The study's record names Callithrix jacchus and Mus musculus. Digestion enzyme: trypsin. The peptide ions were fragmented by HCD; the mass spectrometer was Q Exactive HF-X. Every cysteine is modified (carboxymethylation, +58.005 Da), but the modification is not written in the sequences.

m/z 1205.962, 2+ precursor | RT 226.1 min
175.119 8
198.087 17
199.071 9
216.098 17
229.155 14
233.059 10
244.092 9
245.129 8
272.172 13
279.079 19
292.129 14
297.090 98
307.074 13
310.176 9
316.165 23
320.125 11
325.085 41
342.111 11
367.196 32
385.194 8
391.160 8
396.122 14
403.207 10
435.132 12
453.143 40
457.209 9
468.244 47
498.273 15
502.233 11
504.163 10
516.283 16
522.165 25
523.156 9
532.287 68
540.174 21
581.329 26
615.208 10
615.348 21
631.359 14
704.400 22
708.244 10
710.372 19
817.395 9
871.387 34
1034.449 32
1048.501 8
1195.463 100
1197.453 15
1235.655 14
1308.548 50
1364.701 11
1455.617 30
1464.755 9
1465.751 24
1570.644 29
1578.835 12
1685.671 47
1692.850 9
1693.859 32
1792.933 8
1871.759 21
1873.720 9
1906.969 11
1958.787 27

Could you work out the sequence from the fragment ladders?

The precursor at m/z 1205.962, charge 2+, has a neutral mass of 2409.909 Da.

The y series goes from the C-terminus, and its starting value is water plus a proton (19.018):
y2 310.176: +291.158 = a gap, perhaps K + Y
y3 367.196: +57.020 = G
y4 468.244: +101.048 = T
y5 581.329: +113.085 = L/I
y6 710.372: +129.043 = E
y7 871.387: +161.015 = C(+58.01)
y8 1034.449: +163.062 = Y
y9 1195.463: +161.014 = C(+58.01)
y10 1308.548: +113.085 = L/I
y11 1455.617: +147.069 = F
y12 1570.644: +115.027 = D
y13 1685.671: +115.027 = D
y14 1871.759: +186.088 = W
y15 1958.787: +87.028 = S
Gap between the last y ion and the whole peptide (MH+): 452.13 = a stretch that the mass alone does not identify

Reading from the N-terminal end, the b series starts at a proton (1.007):
b2 325.085: +324.078 = a gap, perhaps C(+58.01) + Y
b3 453.143: +128.058 = Q
b4 540.174: +87.031 = S

From these steps alone: <324.078>QSWDDFLCYCELTG<291.158>. L = Leu or Ile.

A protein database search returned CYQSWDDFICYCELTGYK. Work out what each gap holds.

The gap of 324.078 is C(cm)Y, calculated 324.078.
The gap of 291.158 is YK, calculated 291.158.
The peptide's calculated mass is 2409.912 Da.

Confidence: high, 99%
Peak annotations: 198.087 = internal QS-H2O; 216.098 = internal QS; 292.129 = internal YQ; 297.090 = a2; 307.074 = b2-H2O; 310.176 = y2; 325.085 = b2; 367.196 = y3; 435.132 = b3-H2O; 453.143 = b3; 468.244 = y4; 522.165 = b4-H2O; 540.174 = b4; 581.329 = y5; 708.244 = b5-H2O; 710.372 = y6; 871.387 = y7; 1034.449 = y8; 1195.463 = y9; 1197.453 = precursor-NH3^2+; 1308.548 = y10; 1455.617 = y11; 1570.644 = y12; 1685.671 = y13; 1871.759 = y14; 1958.787 = y15